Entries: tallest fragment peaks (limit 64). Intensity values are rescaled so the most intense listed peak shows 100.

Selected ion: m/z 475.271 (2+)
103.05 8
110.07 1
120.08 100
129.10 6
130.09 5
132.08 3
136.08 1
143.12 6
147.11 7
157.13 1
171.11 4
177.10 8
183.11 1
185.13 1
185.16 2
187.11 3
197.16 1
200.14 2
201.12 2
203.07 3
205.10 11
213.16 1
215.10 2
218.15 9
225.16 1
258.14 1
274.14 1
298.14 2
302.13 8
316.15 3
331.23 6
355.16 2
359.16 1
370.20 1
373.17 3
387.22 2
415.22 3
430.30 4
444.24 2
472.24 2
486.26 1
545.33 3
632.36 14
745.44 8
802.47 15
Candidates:
#1 FGLSDVLAK | 0.99
Modifications: none
Matched intensity: 89%
Bonds covered: 8 of 8
Precursor neutral mass: 948.527 Da
Peak assignments:
147.11	y(1) +K
218.15	y(2) +A
331.23	y(3) +L
430.30	y(4) +V
545.33	y(5) +D
632.36	y(6) +S
745.44	y(7) +L
802.47	y(8) +G
205.10	b(2) +FG
129.10	y(1)-H2O
130.09	y(1)-NH3
200.14	y(2)-H2O
201.12	y(2)-NH3
177.10	a(2)
143.12	internal GL-CO
157.13	internal LA-CO
171.11	internal GL
185.13	internal LA
185.16	internal VL-CO
187.11	internal DV-CO
203.07	internal SD
213.16	internal VL
215.10	internal DV
258.14	internal GLS
298.14	internal LSD-H2O
302.13	internal SDV
316.15	internal LSD
373.17	internal GLSD
415.22	internal LSDV
120.08	imm F

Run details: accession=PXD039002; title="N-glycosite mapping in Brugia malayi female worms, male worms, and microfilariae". The sample under study is from Brugia malayi. The study maps N-linked glycosylation sites across the proteome of the filarial parasite Brugia malayi at three host stages: adult female worms, adult male worms and microfilariae. Tryptic peptides were deglycosylated with PNGase F in 18O water, either without enrichment (total) or after Fbs1-GYR enrichment of N-glycopeptides. Each stage sample was a pooled lysate analysed in technical triplicate. Conditions of this sample: material: microfilariae; time: microfilariae; treatment: PNGase F deglycosylation in 18O water; extract: total tryptic peptides (no enrichment). Digested with trypsin. Acquisition details: instrument Q Exactive, fragmentation HCD.